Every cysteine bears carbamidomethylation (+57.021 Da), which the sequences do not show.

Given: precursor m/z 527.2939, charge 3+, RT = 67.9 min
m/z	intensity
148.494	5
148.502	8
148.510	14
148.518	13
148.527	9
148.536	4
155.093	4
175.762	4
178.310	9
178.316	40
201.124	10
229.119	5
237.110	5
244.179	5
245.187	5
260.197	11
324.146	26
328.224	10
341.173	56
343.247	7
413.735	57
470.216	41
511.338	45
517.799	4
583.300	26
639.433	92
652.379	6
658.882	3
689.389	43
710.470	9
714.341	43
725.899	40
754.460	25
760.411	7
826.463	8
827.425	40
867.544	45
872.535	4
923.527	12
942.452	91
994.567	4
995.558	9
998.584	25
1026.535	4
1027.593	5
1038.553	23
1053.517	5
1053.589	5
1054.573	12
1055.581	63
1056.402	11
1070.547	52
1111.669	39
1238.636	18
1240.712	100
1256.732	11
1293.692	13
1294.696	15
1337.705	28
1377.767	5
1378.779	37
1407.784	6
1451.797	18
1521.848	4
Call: WHELMLDKAPVLK (confidence 0.99)
Chemical formula: C74H118N18O18S
Calculated mass: 1578.8592 Da
Mass error: +0.4 ppm
Cleavages seen: 11 of 12
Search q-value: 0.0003
Protein: Acid ceramidase (ASAH1, Q13510)
Species: Homo sapiens
Measured neutral mass: 1578.860 Da
Order not shown by the fragments: A9-P10
Explained peaks:
- z(11), 1240.712
- z(6), 639.433
- c(7), 942.452
- c(2), 341.173
- c(8), 1070.547
- z(5), 511.338
- z(8), 867.544
- c(5), 714.341
- z(12)²⁺, 689.389
- c(3), 470.216
- c(6), 827.425
- c(12)²⁺, 725.899
- z(10), 1111.669
- z(12)+H, 1378.779
- c(11), 1337.705
- b(2), 324.146
- c(4), 583.300
- z(7), 754.460
- z(9), 998.584
- c(10), 1238.636
- y(11), 1256.732
- y(2), 260.197
- internal LD-CO, 201.124
- z(3), 343.247
- z(2), 244.179
- b(8), 1053.517
- internal LD, 229.119
- z(2)+H, 245.187
- z(12), 1377.767

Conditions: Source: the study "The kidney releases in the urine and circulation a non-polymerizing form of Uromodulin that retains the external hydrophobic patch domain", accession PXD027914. The sample is from Homo sapiens. The sample: method: Orbitrap Fusion Lumos, trypsin digest, EThcD. The protease here was trypsin. Fragmentation: EThcD.